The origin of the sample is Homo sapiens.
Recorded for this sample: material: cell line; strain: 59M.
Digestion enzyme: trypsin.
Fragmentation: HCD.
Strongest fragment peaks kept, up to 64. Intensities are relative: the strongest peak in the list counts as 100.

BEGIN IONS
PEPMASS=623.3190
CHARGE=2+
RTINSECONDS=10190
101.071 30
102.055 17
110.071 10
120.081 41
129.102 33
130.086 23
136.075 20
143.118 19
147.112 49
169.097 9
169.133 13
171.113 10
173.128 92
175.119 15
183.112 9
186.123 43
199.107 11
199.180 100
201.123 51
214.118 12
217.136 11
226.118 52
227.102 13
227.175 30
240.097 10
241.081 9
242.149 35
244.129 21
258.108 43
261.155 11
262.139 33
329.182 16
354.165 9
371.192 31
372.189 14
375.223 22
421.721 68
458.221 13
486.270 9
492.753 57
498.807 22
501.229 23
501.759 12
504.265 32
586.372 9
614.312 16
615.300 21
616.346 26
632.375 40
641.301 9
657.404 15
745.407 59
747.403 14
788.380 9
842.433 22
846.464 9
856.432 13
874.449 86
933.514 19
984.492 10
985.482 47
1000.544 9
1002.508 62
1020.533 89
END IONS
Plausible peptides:
1) [Carbamyl]-SIQEIQELDK (confident)
Mass error: -1.1 ppm | Explained intensity: 43% | Bond coverage: 8 of 9
Matched peaks: 147.112 is y1, 262.139 is y2, 375.223 is y3, 504.265 is y4, 745.407 is y6, 874.449 is y7, 1002.508 is y8, 501.759 is y8^2, 244.129 is b2, 372.189 is b3, 501.229 is b4, 614.312 is b5, 984.492 is b8, 129.102 is y1-18, 130.086 is y1-17, 615.300 is y5-17, 856.432 is y7-18, 985.482 is y8-17, 492.753 is y8-18^2, 226.118 is b2-18, 371.192 is internal IQE, 101.071 is Imm-Q, 102.055 is Imm-E